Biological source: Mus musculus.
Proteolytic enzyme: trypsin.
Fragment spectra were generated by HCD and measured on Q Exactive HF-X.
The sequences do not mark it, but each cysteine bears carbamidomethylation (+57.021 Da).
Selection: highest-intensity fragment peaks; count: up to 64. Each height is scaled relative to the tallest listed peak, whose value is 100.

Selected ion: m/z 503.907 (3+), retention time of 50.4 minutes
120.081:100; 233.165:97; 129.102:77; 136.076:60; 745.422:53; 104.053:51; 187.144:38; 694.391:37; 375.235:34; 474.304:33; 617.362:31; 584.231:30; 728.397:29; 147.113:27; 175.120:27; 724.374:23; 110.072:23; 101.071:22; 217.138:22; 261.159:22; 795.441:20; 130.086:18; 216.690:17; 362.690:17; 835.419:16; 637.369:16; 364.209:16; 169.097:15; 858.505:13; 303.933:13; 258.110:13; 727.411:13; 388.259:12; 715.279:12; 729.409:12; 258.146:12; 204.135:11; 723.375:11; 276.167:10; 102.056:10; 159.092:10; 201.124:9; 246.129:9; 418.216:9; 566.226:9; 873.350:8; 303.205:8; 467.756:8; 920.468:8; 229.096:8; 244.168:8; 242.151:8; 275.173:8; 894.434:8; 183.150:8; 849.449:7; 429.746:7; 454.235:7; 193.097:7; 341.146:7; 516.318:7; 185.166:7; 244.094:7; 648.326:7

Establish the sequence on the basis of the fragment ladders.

Given a precursor m/z of 503.907 and a charge of 3+, the neutral mass equals 1508.699 Da.

y ladder, starting at 19.018 for water plus a proton, read from the C-terminus:
y1 175.120: +156.102 = R
y2 276.167: +101.047 = T
y3 375.235: +99.068 = V
y4 474.304: +99.069 = V
y5 637.369: +163.065 = Y
y6 694.391: +57.022 = G
y7 795.441: +101.050 = T
MH+ - last y ion: 714.27 = an unassigned stretch

b ions in order from the N-terminus, measured from a proton (1.007):
b(n) 584.231: +583.224 = an unassigned stretch
b(n) 715.279: +131.048 = M
b(n) 873.350: +158.071 = a gap that could be A + S, or G + T

Reading, N- to C-terminus: (583.224 Da)MTGYVVTR (unresolved stretches are given as masses).

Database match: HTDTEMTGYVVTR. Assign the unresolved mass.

The gap of 583.224 is HTDTE, calculated 583.224.
The whole peptide comes to 1508.693 Da, against 1508.699 measured.

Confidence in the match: very strong, 99%
Marked peaks: 136.076 immonium Y; 104.053 immonium M; 694.391 y6; 375.235 y3; 474.304 y4; 584.231 b5; 175.120 y1; 110.072 immonium H; 795.441 y7; 637.369 y5; 715.279 b6; 276.167 y2; 102.056 immonium E; 566.226 b5-H2O; 873.350 b8
Another precursor seems to contribute: FLQTQLQK, 2+, precursor 503.29. Ions: 147.113 y1; 261.159 b2; 275.173 y2; 388.259 y3; 516.318 y4; 617.362 y5; 745.422 y6; 858.505 y7